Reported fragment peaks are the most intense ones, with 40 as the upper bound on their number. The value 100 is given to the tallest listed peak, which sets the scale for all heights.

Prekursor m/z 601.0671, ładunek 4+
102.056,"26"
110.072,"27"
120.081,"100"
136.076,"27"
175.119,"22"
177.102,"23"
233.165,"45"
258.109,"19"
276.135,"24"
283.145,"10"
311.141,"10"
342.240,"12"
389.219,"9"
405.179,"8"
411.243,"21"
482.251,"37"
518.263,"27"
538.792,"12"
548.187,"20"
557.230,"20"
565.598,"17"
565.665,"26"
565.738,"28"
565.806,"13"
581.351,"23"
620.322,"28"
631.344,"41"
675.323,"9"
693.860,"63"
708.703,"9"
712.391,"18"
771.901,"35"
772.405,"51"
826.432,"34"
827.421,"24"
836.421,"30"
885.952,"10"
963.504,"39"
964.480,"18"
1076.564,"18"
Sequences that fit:
#1 IFQELVEGVFYIHNMGIVHR: high
Calculated mass: 2400.2413 Da; Explained intensity: 81%; Source protein: Eukaryotic translation initiation factor 2-alpha kinase 1 (EIF2AK1, Q9BQI3); Residues: 422-441; Taxon: Homo sapiens; Order not fixed by the main ion series: I1-Q3, G8-V9, G16-I17, V18-H19
Peak identities: 102.06 imm. E; 110.07 imm. H; 120.08 imm. F; 136.08 imm. Y; 175.12 y1; 233.17 a2; 258.11 int(QE); 276.14 int(FQ); 283.15 int(FY-CO); 311.14 int(FY); 389.22 b3; 405.18 int(FQE); 411.24 y3; 482.25 y8 2+; 518.26 b4; 538.79 y9 2+; 581.35 y5; 620.32 y10 2+; 631.34 b5; 693.86 y11 2+; 712.39 y6; 771.90 y13 2+; 772.41 y13 2+ isotope; 826.43 y7; 827.42 y14-H2O 2+; 836.42 y14 2+; 885.95 y15 2+; 963.50 y8; 1076.56 y9

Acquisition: The sample comes from Homo sapiens. Experimental condition: strain: Jurkat; extract: K-GG peptide immunoprecipitation; method: SILAC triple labelling (light/medium/heavy), basic reversed-phase fractionation; fraction: basic reversed-phase fraction 6. Protein digestion was performed with trypsin. MS/MS fragmentation: HCD.